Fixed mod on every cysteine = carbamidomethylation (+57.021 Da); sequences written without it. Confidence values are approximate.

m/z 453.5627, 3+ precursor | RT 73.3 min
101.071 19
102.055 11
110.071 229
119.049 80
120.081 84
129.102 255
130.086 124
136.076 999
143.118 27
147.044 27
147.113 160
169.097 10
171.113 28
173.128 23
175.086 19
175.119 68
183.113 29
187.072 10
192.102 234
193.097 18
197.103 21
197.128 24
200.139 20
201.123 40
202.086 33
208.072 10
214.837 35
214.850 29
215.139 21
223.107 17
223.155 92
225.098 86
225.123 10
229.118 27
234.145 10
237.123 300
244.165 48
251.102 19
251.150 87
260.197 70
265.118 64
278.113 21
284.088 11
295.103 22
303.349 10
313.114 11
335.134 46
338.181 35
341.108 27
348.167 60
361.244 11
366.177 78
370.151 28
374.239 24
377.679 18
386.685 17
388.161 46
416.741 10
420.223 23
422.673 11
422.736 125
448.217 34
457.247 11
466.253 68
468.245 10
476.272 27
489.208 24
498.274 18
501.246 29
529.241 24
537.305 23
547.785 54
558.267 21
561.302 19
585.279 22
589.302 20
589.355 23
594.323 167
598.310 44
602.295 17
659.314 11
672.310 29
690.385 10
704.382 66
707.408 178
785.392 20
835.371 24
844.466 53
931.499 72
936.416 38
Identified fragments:
mz,ion
147.113,y1
260.197,y2
374.239,y3
537.305,y4
594.323,y5
707.408,y6
844.466,y7
422.736,y7^2+
931.499,y8
466.253,y8^2+
547.785,y9^2+
598.310,y10^2+
265.118,b2
129.102,y1-18
130.086,y1-17
690.385,y6-17
457.247,y8-18^2+
589.302,y10-18^2+
237.123,a2
143.118,int LG-28
171.113,int LG
197.103,int SH-28
223.107,int YS-28
223.155,int HL-28
225.098,int SH
251.102,int YS
251.150,int HL
278.113,int YN
335.134,int GYN
338.181,int SHL
370.151,int YSH-18
388.161,int YSH
448.217,int LGYN
489.208,int TYSH
501.246,int YSHL
110.071,immonium H
136.076,immonium Y
Sequences that fit:
* YTYSHLGYNLK: confident
Formula: C64H91N15O18
Error: -0.3 ppm
Intensity explained: 70%
Backbone bonds with an ion: 10 of 10
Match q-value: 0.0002

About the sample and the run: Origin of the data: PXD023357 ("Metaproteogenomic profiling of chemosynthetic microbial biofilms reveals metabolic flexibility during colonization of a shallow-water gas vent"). Sample details: organism: microbial mat metagenome (Epsilon- and Gammaproteobacteria); material: filamentous microbial biofilm; setting: shallow-water marine gas vent, about 3 m depth; extract: total protein, Laemmli buffer and urea, in-gel trypsin digest; method: label-free nanoLC-MS/MS, C18, Q Exactive HF, data-dependent acquisition. Protein digestion was performed with trypsin.